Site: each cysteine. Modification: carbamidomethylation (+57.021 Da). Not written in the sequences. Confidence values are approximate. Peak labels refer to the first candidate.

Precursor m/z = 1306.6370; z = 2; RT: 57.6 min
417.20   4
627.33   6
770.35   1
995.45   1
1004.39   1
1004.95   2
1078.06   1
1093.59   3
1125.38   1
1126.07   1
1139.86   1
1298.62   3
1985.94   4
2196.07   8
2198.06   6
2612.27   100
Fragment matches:
p: 2612.27
y21: 2196.07
b6: 627.33
y19: 1985.94
b4: 417.20
b11: 1093.59
y7: 770.35
Match: SDTIPIPNGVVTNNSGYITNGYMGK
Est. probability: 60%

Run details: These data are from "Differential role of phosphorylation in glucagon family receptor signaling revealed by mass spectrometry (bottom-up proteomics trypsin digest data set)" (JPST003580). Species: Homo sapiens. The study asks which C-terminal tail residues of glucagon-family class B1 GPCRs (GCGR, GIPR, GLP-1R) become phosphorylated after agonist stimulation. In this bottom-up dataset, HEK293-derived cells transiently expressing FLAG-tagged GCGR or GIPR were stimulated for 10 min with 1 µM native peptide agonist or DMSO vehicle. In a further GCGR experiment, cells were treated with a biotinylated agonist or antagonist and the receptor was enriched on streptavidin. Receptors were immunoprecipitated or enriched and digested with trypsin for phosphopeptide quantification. Recorded for this sample: strain: FreeStyle 293-F; material: cells; treatment: biotinylated GCGR antagonist; dose: 1 µM; time: 10 min. Digestion: trypsin.